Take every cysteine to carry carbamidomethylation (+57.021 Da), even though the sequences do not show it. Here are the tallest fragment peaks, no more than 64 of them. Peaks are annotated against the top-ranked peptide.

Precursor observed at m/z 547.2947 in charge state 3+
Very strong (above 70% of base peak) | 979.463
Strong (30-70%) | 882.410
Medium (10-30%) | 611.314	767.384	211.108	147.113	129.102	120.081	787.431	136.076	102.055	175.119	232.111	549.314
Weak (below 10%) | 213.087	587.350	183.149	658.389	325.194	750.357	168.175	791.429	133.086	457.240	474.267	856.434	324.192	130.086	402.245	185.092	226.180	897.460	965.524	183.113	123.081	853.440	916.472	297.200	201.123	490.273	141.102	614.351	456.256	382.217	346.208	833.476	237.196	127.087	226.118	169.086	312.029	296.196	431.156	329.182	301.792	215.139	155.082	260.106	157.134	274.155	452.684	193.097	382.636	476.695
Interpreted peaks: 147.113 (y1+ +K), 346.208 (y3+ +QA), 474.267 (y4+ +Q), 587.350 (y5+ +L), 658.389 (y6+ +A), 787.431 (y7+ +E), 916.472 (y8+ +E), 611.314 (b5+), 853.440 (b7+ +LE), 129.102 (y1-H2O+), 130.086 (y1-NH3+), 201.123 (y2-NH3+), 329.182 (y3-NH3+), 456.256 (y4-H2O+), 457.240 (y4-NH3+), 183.113 (b3-NH3++), 102.055 (imm(E))
ID: (+26)-NKLNDLEEALQQAK
Conf.: more likely than not, 75%
Measured neutral mass: 1638.862 Da

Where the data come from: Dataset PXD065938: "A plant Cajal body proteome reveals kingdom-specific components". Sample organism: Nicotiana benthamiana. The study isolates plant Cajal bodies from Nicotiana benthamiana leaves by fluorescence-activated nuclei and particle sorting of coilin-GFP-labelled particles and profiles them by label-free proteomics against nuclear input and negative-control samples. TurboID proximity labelling with Cajal body proteins as baits, against free TurboID, complements the isolated proteome. The deposited runs are search-engine peak list partitions, each pooling spectra from all samples of one experiment. Experimental condition: material: leaf; extract: streptavidin-enriched biotinylated proteins; treatment: biotin labelling; method: Q Exactive HF, top7; pooled peak list. Proteolysis: trypsin. Charge deconvolution was applied to those fragments whose charge was readable.